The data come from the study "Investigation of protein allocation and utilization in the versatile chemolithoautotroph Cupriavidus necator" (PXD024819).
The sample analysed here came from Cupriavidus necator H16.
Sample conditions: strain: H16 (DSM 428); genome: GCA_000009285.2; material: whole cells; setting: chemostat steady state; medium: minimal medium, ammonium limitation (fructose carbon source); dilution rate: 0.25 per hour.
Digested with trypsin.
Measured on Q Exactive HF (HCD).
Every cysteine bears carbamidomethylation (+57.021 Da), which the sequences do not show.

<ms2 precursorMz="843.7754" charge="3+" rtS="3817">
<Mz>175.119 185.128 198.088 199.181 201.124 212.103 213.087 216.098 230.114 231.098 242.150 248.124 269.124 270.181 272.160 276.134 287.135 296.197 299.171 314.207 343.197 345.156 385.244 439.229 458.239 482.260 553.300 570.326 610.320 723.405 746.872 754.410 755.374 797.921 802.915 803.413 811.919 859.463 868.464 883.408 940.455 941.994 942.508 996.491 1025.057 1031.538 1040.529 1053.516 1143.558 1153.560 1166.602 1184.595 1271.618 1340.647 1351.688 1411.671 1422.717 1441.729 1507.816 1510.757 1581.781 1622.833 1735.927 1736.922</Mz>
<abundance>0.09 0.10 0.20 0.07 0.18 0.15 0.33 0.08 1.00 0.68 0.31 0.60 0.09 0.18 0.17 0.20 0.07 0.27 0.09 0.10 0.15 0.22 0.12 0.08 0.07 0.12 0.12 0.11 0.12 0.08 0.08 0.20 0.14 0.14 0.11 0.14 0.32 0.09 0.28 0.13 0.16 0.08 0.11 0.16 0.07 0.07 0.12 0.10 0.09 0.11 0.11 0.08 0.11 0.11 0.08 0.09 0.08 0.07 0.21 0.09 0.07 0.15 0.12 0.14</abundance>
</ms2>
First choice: LSLANAGIGSASHLCGLLFQSAIQT
Certainty: probable, 90%
Could also be: none in contention
Modified residues: only the fixed ones
Chemical formula: C110H181N31O35S
Precursor error: -0.5 ppm
Explained intensity: 65%
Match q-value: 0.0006
Protein: Probable extra-cytoplasmic solute receptor (H16_A0198, Q0KF71)
Organism: Cupriavidus necator
Neutral mass: 2528.304 Da
Peptide ends: one end was not made by the enzyme
What each peak is:
y2-H2O	230.114
y2-NH3	231.098
y2	248.124
b17++	811.919
int IQ	242.150
b18++	868.464
b3-H2O	296.197
int FQ	276.134
int QS-H2O	198.088
b2	201.124
int SLA	272.160
y3-H2O	343.197
b17	1622.833
b16++	755.374
b18 iso1	1736.922
b17-NH3++	803.413
b21-H2O++	1040.529
b5-NH3	482.260
b7-NH3	610.320
b18	1735.927
b6-NH3	553.300
b4	385.244
b17-H2O++	802.915
b6	570.326
int LA	185.128
b3	314.207
b18-H2O++	859.463
int QSA-H2O	269.124
int LAN	299.171
b19++	941.994
int QS	216.098
b16-NH3++	746.872
b8-NH3	723.405
int QSA	287.135